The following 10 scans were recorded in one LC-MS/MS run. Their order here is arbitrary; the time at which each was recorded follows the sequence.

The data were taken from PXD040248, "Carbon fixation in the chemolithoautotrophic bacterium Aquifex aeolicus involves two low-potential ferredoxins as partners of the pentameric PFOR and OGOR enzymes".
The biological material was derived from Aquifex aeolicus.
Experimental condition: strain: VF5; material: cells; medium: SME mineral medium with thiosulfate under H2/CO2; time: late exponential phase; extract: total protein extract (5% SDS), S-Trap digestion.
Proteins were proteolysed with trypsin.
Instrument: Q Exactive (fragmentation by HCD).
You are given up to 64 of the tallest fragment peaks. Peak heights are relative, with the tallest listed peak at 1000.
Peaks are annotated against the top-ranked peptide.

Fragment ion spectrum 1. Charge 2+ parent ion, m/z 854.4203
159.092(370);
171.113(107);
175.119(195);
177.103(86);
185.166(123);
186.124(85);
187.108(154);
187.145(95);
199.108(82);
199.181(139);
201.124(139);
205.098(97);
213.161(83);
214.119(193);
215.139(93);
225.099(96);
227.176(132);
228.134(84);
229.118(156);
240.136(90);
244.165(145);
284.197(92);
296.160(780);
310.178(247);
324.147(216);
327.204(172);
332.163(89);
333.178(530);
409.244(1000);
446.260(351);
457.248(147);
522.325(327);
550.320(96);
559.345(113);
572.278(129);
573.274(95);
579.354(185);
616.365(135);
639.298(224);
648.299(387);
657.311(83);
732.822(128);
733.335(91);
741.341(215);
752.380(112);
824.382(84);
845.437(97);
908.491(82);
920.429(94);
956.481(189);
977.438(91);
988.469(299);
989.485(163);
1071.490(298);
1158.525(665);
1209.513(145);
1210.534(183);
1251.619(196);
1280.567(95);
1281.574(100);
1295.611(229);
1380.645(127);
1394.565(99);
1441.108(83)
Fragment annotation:
* 159.092 = imm W
* 199.181 = a2
* 227.176 = b2
* 310.178 = y2
* 457.248 = y3
* 522.325 = a4
* 550.320 = b4
* 572.278 = y4
* 639.298 = y11-H2O(2+)
* 648.299 = y11(2+)
* 732.822 = y12-NH3(2+)
* 741.341 = y12(2+)
* 752.380 = b6
* 845.437 = prec-H2O(2+)
* 956.481 = y8
* 1071.490 = y9
* 1158.525 = y10
* 1251.619 = b11
* 1295.611 = y11
* 1380.645 = b12-H2O
Likeliest peptide: ILWHSN[+0.9840]GVVEDFYK (very strong, 99%)
Retention time: 126.0 min

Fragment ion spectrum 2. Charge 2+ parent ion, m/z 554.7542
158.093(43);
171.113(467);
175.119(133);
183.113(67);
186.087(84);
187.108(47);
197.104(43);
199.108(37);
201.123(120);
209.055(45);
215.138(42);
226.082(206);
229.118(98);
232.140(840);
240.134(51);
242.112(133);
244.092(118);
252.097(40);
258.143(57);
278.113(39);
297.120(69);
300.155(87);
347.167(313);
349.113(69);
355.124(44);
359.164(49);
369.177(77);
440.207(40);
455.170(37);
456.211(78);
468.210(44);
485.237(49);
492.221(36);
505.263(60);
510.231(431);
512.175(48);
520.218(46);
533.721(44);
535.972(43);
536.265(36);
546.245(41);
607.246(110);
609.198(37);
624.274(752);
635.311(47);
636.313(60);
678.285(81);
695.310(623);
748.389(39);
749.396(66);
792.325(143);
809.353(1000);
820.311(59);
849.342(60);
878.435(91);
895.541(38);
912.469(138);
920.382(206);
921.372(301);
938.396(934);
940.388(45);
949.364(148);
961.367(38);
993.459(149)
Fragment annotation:
* 158.093 = y1-NH3
* 171.113 = b2
* 175.119 = y1
* 186.087 = int NA
* 226.082 = int EN-H2O
* 232.140 = y2
* 244.092 = int EN
* 278.113 = int NY
* 300.155 = b3
* 347.167 = y3
* 468.210 = b5-NH3
* 485.237 = b5
* 492.221 = y4-H2O
* 510.231 = y4
* 546.245 = prec-NH3(2+)
* 607.246 = y5-NH3
* 624.274 = y5
* 678.285 = y6-NH3
* 695.310 = y6
* 792.325 = y7-NH3
* 809.353 = y7
* 920.382 = y8-H2O
* 921.372 = y8-NH3
* 938.396 = y8
Likeliest peptide: GIENANYN[+0.9840]GR (very strong, 99%)
Retention time: 35.0 min

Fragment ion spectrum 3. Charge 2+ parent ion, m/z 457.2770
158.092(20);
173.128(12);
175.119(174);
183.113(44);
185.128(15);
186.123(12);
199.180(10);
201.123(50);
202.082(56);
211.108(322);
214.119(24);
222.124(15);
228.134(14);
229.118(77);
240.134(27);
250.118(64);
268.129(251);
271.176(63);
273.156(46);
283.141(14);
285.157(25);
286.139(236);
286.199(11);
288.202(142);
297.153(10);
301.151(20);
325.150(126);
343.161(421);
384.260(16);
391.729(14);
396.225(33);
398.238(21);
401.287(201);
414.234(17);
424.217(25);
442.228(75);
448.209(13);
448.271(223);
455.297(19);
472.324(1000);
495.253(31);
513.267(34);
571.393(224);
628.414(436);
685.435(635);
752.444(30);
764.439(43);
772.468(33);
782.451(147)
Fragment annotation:
* 158.092 = y1-NH3
* 175.119 = y1
* 185.128 = int AI
* 201.123 = a2
* 202.082 = int SGG
* 211.108 = b2-H2O
* 214.119 = int GGV
* 228.134 = int GVA
* 229.118 = b2
* 268.129 = b3-H2O
* 271.176 = y2-NH3
* 285.157 = int GGVA
* 286.139 = b3
* 286.199 = y5(2+)
* 288.202 = y2
* 301.151 = int SGGV
* 325.150 = b4-H2O
* 343.161 = b4
* 384.260 = y3-NH3
* 401.287 = y3
* 414.234 = a5
* 424.217 = b5-H2O
* 442.228 = b5
* 448.271 = prec-H2O(2+)
* 455.297 = y4-NH3
* 472.324 = y4
* 495.253 = b6-H2O
* 513.267 = b6
* 571.393 = y5
* 628.414 = y6
* 685.435 = y7
* 772.468 = y8
Likeliest peptide: [+27.9949]-LSGGVAIIR (strong, 90%)
Retention time: 117.1 min

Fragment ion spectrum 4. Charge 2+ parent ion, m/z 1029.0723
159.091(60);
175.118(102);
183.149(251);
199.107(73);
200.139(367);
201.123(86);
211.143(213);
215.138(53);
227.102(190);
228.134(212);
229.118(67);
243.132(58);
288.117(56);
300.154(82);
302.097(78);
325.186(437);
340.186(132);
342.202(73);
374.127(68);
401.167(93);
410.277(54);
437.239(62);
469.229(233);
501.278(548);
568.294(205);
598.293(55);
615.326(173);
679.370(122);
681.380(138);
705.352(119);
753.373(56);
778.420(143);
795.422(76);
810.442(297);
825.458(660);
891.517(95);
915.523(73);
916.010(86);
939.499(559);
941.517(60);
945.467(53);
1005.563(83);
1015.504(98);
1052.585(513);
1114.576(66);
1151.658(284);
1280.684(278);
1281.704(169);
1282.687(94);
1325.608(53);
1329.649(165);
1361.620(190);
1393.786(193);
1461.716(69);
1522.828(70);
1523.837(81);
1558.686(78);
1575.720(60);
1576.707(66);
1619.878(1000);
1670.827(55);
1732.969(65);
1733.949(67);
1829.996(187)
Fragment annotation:
* 175.118 = y1
* 183.149 = int LP-CO
* 199.107 = int PT
* 200.139 = a2
* 201.123 = int EV-CO
* 211.143 = int LP
* 215.138 = int EL-CO
* 227.102 = int PE
* 228.134 = b2
* 229.118 = int EV
* 243.132 = int EL
* 325.186 = b3
* 340.186 = int LPE
* 342.202 = int LEV
* 437.239 = int PLPE
* 469.229 = int PELE
* 501.278 = y4
* 568.294 = int PELEV
* 598.293 = y5-NH3
* 615.326 = y5
* 679.370 = int PLPELE
* 681.380 = int PELEVI
* 810.442 = y14(2+)
* 825.458 = y7
* 915.523 = y16(2+)
* 939.499 = y8
* 1005.563 = b9
* 1052.585 = y9
* 1151.658 = y10
* 1280.684 = y11
* 1393.786 = y12
* 1522.828 = y13
* 1523.837 = y13 isotope
* 1619.878 = y14
* 1732.969 = y15
* 1829.996 = y16
Likeliest peptide: NLPLPELEVINPLNPTQR (very strong, 99%)
Retention time: 139.4 min

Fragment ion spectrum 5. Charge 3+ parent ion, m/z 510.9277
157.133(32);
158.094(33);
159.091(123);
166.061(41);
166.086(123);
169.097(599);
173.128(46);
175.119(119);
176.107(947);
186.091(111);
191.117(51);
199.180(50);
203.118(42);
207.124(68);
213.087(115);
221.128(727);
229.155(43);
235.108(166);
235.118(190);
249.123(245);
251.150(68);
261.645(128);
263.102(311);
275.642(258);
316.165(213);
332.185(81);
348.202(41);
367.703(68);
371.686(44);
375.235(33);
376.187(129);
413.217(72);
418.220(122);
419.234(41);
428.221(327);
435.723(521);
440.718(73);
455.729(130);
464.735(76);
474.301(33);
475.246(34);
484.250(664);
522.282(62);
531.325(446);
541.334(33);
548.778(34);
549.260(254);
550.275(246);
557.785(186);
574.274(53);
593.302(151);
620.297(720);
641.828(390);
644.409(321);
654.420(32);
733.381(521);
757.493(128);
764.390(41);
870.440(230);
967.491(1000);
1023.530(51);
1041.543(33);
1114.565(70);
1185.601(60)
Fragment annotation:
* 158.094 = y1-NH3
* 159.091 = imm W
* 169.097 = int PA
* 175.119 = y1
* 207.124 = int PH-CO
* 221.128 = a2
* 235.118 = int PH
* 249.123 = b2
* 251.150 = int HL
* 316.165 = int PAF
* 348.202 = int PHL
* 413.217 = int PAFP
* 418.220 = y3
* 428.221 = y11(3+)
* 435.723 = y7(2+)
* 484.250 = y8(2+)
* 549.260 = y4
* 550.275 = int PAFPH
* 557.785 = y9(2+)
* 593.302 = y10(2+)
* 620.297 = y5
* 641.828 = y11(2+)
* 733.381 = y6
* 870.440 = y7
* 967.491 = y8
* 1114.565 = y9
* 1185.601 = y10
Likeliest peptide: FTPAFPHLAMGWR (very strong, 99%)
Retention time: 128.2 min

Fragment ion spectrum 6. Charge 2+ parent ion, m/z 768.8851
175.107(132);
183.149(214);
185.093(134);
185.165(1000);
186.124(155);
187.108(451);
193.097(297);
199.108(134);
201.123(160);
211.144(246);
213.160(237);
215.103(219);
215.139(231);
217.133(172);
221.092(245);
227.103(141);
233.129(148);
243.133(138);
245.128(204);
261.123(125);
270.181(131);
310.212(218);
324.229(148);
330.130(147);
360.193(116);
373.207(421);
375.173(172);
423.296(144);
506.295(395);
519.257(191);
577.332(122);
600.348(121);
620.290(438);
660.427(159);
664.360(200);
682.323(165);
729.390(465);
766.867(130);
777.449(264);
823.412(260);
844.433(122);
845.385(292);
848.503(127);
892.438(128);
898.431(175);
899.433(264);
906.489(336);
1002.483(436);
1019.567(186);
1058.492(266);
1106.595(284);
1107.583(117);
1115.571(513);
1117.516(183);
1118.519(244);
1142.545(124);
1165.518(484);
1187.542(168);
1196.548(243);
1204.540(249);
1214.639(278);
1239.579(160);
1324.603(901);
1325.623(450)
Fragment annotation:
* 187.108 = a2
* 215.103 = b2
* 330.130 = b3
* 506.295 = y4
* 577.332 = y5
* 664.360 = y6
* 777.449 = y7
* 906.489 = y8
* 1019.567 = y9
* 1106.595 = y10
Likeliest peptide: DVDTSLELSAPYVK (strong, 90%)
Retention time: 120.5 min

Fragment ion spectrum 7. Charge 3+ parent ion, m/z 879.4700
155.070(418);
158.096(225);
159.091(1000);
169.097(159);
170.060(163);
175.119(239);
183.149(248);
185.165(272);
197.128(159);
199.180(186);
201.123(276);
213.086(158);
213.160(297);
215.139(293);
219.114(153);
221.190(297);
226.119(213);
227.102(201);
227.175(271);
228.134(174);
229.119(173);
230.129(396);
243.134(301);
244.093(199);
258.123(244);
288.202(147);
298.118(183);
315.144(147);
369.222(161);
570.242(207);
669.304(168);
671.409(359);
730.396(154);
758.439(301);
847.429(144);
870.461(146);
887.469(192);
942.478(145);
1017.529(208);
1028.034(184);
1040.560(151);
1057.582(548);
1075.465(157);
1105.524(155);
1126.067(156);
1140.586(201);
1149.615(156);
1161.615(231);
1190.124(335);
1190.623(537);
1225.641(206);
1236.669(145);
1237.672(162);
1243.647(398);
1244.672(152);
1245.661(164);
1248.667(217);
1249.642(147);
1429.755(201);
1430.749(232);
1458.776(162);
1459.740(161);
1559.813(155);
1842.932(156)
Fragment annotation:
* 159.091 = imm W
* 226.119 = int AGP
* 230.129 = a2
* 258.123 = b2
* 315.144 = b3
* 671.409 = y6
* 758.439 = y7
* 870.461 = y8-NH3
* 887.469 = y8
* 1028.034 = y17(2+)
* 1040.560 = y10-NH3
* 1057.582 = y10
* 1161.615 = y20(2+)
* 1190.124 = y21(2+)
* 1190.623 = y21(2+) isotope
* 1225.641 = y22(2+)
* 1243.647 = y11
* 1429.755 = y12
* 1430.749 = y12 isotope
* 1842.932 = y15
Likeliest peptide: WAGPAVLVFHEWWGLESPLSNIK (strong, 90%)
Retention time: 141.7 min

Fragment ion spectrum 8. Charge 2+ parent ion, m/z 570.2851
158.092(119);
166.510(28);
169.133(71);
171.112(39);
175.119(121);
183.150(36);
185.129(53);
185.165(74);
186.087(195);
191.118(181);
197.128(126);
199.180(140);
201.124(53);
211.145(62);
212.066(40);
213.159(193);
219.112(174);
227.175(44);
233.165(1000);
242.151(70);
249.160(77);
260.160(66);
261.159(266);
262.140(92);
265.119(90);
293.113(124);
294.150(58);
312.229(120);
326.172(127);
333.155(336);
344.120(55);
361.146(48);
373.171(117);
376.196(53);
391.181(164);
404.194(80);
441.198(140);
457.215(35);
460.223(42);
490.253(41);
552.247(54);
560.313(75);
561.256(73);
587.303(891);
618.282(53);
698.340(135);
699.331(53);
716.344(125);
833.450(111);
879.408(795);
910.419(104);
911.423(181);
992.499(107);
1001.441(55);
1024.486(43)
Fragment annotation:
* 169.133 = int PV-CO
* 197.128 = int PV
* 233.165 = a2
* 261.159 = b2
* 262.140 = y2
* 265.119 = int YE-CO
* 293.113 = int YE
* 294.150 = y5(2+)
* 326.172 = int EPV
* 373.171 = y3-H2O
* 391.181 = y3
* 441.198 = int PVED
* 490.253 = y4
* 587.303 = y5
* 698.340 = y6-H2O
* 716.344 = y6
* 879.408 = y7
* 992.499 = y8
Likeliest peptide: FLYEPVEDK (very strong, 99%)
Retention time: 77.5 min

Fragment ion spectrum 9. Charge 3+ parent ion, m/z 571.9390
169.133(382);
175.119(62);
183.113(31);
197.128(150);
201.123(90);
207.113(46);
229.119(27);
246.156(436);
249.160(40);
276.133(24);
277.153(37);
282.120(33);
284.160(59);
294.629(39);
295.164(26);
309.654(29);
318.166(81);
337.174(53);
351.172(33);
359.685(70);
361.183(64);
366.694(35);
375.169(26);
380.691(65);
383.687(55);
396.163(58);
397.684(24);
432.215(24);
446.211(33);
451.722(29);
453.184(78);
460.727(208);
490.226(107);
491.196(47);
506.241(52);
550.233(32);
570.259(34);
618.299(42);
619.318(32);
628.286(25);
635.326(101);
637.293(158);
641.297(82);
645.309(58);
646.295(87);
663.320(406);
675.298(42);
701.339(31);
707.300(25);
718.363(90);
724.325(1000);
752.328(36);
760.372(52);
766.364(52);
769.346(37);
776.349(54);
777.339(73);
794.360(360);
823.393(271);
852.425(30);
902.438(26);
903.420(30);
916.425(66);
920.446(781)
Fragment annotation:
* 169.133 = int PV-CO
* 175.119 = y1
* 197.128 = int PV
* 246.156 = y2
* 282.120 = b3
* 284.160 = int PVS
* 361.183 = y3
* 396.163 = b4
* 397.684 = b8(2+)
* 446.211 = b9(2+)
* 451.722 = y8-H2O(2+)
* 453.184 = b5
* 460.727 = y8(2+)
* 490.226 = y4
* 550.233 = b6
* 635.326 = a7
* 637.293 = y5
* 645.309 = b7-H2O
* 646.295 = b7-NH3
* 663.320 = b7
* 675.298 = int PVSFED
* 707.300 = y6-NH3
* 724.325 = y6
* 766.364 = a8
* 776.349 = b8-H2O
* 777.339 = b8-NH3
* 794.360 = b8
* 823.393 = y7
* 902.438 = y8-H2O
* 903.420 = y8-NH3
* 920.446 = y8
Likeliest peptide: GSHNGPLMPVSFEDAR (very strong, 99%)
Retention time: 90.1 min

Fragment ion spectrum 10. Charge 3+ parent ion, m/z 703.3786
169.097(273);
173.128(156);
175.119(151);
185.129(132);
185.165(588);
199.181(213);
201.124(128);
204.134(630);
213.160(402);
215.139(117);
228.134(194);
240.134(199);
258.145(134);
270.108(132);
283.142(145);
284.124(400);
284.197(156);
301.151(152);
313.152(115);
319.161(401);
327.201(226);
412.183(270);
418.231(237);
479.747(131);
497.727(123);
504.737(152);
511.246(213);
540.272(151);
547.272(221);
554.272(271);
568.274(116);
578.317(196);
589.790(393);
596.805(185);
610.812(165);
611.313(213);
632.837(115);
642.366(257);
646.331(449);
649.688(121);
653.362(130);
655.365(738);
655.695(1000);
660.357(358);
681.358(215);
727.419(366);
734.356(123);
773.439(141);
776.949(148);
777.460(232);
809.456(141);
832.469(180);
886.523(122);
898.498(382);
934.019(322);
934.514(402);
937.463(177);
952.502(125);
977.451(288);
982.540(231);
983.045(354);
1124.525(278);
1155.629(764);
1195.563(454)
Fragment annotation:
* 204.134 = y2
* 270.108 = int PGD
* 284.124 = int PAD
* 301.151 = y3-H2O
* 313.152 = b4
* 319.161 = y3
* 412.183 = int PADQ
* 418.231 = y4
* 547.272 = y5
* 568.274 = int PADQVG
* 578.317 = y11(2+)
* 642.366 = y12(2+)
* 655.365 = y19(3+)
* 655.695 = y19(3+) isotope
* 660.357 = y6
* 727.419 = y14(2+)
* 773.439 = y7
* 776.949 = y15(2+)
* 832.469 = y16-NH3(2+)
* 886.523 = y8
* 898.498 = y17(2+)
* 934.019 = y18(2+)
* 934.514 = y18(2+) isotope
* 982.540 = y19(2+)
* 983.045 = y19(2+) isotope
* 1155.629 = y11
Likeliest peptide: GSPADQVGIKPGDLILEVN[+0.9840]GK (very strong, 99%)
Retention time: 125.3 min